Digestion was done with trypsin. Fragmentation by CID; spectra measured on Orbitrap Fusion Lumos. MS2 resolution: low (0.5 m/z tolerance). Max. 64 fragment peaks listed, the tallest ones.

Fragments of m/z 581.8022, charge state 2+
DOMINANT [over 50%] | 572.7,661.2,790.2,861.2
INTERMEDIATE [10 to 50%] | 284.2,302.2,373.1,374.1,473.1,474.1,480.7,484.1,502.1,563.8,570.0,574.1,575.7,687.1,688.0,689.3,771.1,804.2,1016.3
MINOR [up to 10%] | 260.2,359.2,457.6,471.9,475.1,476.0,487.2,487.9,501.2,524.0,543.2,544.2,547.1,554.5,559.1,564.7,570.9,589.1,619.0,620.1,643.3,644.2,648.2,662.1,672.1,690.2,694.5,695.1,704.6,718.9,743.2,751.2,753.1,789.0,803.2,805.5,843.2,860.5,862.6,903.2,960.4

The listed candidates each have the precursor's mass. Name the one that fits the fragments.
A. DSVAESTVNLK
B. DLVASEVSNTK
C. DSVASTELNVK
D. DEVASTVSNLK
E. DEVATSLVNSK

DSVAESTVNLK, choice A. The b and y ion matches total 18 for A, 2 for B, 11 for C, 8 for D and 2 for E.

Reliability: 99%
Explained peaks:
y2	260.2
b3	302.2
b4	373.1
y3	374.1
y4	473.1
y9 2+	480.7
b5-H2O	484.1
b5	502.1
p-H2O 2+	572.7
y5	574.1
b6	589.1
y6-H2O	643.3
y6-NH3	644.2
y6	661.2
y6 13C	662.1
b7-H2O	672.1
b8-H2O	771.1
b8	789.0
y7	790.2
y8-H2O	843.2
y8	861.2
b9	903.2
y9	960.4
b10	1016.3